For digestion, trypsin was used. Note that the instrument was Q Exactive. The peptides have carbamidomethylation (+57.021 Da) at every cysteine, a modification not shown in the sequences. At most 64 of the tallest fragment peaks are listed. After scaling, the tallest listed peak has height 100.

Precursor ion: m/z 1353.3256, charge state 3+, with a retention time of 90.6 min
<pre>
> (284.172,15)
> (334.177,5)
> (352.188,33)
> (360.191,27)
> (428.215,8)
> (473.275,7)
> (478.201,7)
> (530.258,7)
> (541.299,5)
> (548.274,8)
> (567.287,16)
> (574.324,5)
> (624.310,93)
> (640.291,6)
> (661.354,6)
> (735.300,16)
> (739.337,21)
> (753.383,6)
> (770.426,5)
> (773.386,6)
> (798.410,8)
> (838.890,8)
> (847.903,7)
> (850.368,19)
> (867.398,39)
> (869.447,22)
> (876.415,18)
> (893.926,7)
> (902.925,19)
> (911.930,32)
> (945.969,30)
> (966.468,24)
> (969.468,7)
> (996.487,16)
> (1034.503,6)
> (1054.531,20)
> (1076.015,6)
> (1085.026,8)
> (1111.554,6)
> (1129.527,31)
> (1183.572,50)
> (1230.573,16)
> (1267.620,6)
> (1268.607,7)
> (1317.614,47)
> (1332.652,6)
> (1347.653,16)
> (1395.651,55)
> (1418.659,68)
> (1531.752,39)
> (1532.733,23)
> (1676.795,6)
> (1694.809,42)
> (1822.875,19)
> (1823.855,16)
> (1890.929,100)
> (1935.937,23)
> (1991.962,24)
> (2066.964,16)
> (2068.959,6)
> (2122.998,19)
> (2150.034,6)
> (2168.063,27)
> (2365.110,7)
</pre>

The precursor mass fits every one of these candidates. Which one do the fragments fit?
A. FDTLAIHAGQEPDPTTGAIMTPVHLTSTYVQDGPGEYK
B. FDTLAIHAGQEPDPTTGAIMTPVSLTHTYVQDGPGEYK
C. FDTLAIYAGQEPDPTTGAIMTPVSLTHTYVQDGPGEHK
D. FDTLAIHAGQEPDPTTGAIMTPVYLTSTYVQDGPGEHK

FDTLAIHAGQEPDPTTGAIMTPVYLTSTYVQDGPGEHK, labeled D.

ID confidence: very strong
Fragment annotation: 284.172 [y(2)]; 567.287 [y(5)]; 624.310 [y(6)]; 739.337 [y(7)]; 867.398 [y(8)]; 966.468 [y(9)]; 1129.527 [y(10)]; 1230.573 [y(11)]; 1317.614 [y(12)]; 1418.659 [y(13)]; 1531.752 [y(14)]; 1890.929 [y(17)]; 945.969 [y(17)(2+)]; 1991.962 [y(18)]; 996.487 [y(18)(2+)]; 2122.998 [y(19)]; 548.274 [b(5)]; 661.354 [b(6)]; 798.410 [b(7)]; 869.447 [b(8)]; 1054.531 [b(10)]; 1183.572 [b(11)]; 1395.651 [b(13)]; 1694.809 [b(16)]; 847.903 [b(16)(2+)]; 876.415 [b(17)(2+)]; 1822.875 [b(18)]; 911.930 [b(18)(2+)]; 1935.937 [b(19)]; 2066.964 [b(20)]; 2168.063 [b(21)]; 850.368 [y(8)-NH3]; 530.258 [b(5)-H2O]; 1676.795 [b(16)-H2O]; 838.890 [b(16)-H2O(2+)]; 902.925 [b(18)-H2O(2+)]; 2150.034 [b(21)-H2O]; 1076.015 [b(21)-NH3(2+)]; 1347.653 [prec-NH3(3+)]; 360.191 [int PVY]; 428.215 [int PTTGA]; 473.275 [int PVYL]; 541.299 [int PTTGAI]; 574.324 [int PVYLT]